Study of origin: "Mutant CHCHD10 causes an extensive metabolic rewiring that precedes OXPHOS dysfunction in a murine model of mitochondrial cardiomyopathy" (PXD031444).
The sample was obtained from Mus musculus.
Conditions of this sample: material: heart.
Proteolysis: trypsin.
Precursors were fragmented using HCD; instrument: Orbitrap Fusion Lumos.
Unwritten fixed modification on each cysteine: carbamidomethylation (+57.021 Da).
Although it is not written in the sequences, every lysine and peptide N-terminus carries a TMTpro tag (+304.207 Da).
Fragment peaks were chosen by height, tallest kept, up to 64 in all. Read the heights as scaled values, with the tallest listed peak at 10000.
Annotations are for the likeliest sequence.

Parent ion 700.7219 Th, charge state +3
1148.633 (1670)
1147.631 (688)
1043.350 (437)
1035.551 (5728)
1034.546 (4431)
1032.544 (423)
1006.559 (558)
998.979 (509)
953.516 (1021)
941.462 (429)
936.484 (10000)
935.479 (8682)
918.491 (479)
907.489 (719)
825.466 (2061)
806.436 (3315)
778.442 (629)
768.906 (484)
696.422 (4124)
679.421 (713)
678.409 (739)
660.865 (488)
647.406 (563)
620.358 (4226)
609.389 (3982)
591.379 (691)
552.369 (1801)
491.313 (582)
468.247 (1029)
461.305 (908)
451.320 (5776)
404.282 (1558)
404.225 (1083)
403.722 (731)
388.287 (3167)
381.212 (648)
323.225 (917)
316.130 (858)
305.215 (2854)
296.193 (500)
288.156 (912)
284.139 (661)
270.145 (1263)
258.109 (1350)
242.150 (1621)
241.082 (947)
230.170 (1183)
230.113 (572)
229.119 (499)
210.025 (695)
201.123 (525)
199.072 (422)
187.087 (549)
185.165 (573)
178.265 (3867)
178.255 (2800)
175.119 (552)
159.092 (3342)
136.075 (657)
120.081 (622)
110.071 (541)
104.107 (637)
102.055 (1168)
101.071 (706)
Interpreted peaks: imm. Q (101.071); imm. E (102.055); imm. W (159.092); internal-EV-CO (201.123); internal-EV (229.119); internal-QE-CO (230.113); internal-IQ (242.150); internal-QE (258.109); y3-H2O++ (296.193); intact tag (305.215); internal-EW (316.130); b1+ (404.282); y1+ (451.320); b2+ (491.313); y2+ (552.369); y3-H2O+ (591.379); y3+ (609.389); b3+ (620.358); y4-H2O+ (678.409); y4+ (696.422); a4+ (778.442); b4+ (806.436); y5+ (825.466); a5+ (907.489); b5+ (935.479); b5+ iso1 (936.484); y6+ (953.516); a6+ (1006.559); b6+ (1034.546); b6+ iso1 (1035.551); b7+ (1147.631)
Best match: VSEWEVIQESGTK
Certainty: 0.99
PTMs: only the fixed ones | Theoretical neutral mass: 2099.1396 Da | Mass error: +2.0 ppm | Intensity explained: 70% | Bonds covered: 12 of 12 | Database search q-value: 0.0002 | From protein: Ubiquitin carboxyl-terminal hydrolase 13 (Usp13, Q5BKP2) | Residues: 312-324 | Protein's organism: Mus musculus | Precursor neutral mass: 2099.144 Da | Residues whose order the peaks leave open: none